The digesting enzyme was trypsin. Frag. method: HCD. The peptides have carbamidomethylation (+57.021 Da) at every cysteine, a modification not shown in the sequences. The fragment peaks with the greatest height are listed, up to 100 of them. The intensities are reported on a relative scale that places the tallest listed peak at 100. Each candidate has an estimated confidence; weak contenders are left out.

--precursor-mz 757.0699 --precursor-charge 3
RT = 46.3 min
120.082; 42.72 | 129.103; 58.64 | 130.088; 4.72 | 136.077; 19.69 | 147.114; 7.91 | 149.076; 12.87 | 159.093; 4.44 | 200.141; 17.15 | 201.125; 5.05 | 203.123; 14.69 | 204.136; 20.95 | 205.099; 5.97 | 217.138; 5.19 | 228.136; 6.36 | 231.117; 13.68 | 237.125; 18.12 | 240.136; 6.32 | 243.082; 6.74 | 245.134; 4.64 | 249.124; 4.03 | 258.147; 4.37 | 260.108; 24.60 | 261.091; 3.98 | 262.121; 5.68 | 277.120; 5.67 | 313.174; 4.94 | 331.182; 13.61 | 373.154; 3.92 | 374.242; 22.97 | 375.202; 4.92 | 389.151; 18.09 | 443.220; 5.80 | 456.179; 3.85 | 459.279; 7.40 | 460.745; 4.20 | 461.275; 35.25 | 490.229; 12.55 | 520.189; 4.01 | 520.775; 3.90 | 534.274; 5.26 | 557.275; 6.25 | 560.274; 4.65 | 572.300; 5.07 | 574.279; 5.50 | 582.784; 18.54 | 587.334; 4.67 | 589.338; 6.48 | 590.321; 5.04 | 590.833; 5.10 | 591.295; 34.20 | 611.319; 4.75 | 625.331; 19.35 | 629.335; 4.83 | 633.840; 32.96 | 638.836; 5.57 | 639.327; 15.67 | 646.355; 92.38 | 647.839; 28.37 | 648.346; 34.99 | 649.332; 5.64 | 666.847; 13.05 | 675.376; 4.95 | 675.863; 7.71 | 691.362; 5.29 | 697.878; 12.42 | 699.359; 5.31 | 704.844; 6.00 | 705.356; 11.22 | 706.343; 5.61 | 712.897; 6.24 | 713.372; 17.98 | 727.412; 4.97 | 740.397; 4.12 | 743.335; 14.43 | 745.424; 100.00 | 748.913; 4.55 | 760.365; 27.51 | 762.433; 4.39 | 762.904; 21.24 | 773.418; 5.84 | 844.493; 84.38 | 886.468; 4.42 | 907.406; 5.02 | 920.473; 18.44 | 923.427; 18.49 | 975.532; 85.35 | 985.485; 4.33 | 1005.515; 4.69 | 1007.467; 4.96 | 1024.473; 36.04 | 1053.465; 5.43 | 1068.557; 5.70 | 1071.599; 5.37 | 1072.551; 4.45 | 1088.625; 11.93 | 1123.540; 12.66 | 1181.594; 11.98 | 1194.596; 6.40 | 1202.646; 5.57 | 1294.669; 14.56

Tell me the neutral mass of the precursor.
With 1.00728 as the proton mass, (m/z − 1.00728) × 3 = 2268.188 Da.

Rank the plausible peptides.
KAMKQGFEFNIMVVGQSGLGK
P(correct): 99%

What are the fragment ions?
imm. F = 120.082, y1-H2O = 129.103, y1-NH3 = 130.088, y1 = 147.114, b2 = 200.141, int. MV-CO = 203.123, y2 = 204.136, int. GF = 205.099, int. IM-CO = 217.138, int. NI = 228.136, int. MV = 231.117, int. SGL-H2O = 240.136, int. IM = 245.134, int. FE-CO = 249.124, int. SGL = 258.147, int. FN = 262.121, int. FE = 277.120, b3-H2O = 313.174, b3 = 331.182, y4 = 374.242, b4 = 459.279, b8^2 = 460.745, y5 = 461.275, b9^2 = 534.274, b10-NH3^2 = 582.784, b5 = 587.334, y6 = 589.338, b10^2 = 591.295, y7-NH3 = 629.335, b11-H2O^2 = 638.836, b11-NH3^2 = 639.327, y7 = 646.355, b11^2 = 647.839, b11^2+i = 648.346, y13^2 = 675.376, b12-NH3^2 = 704.844, y8-H2O = 727.412, y8 = 745.424, b7-H2O = 773.418, y9 = 844.493, b8 = 920.473, y10 = 975.532, y11-NH3 = 1071.599, y11 = 1088.625, b10 = 1181.594, b11 = 1294.669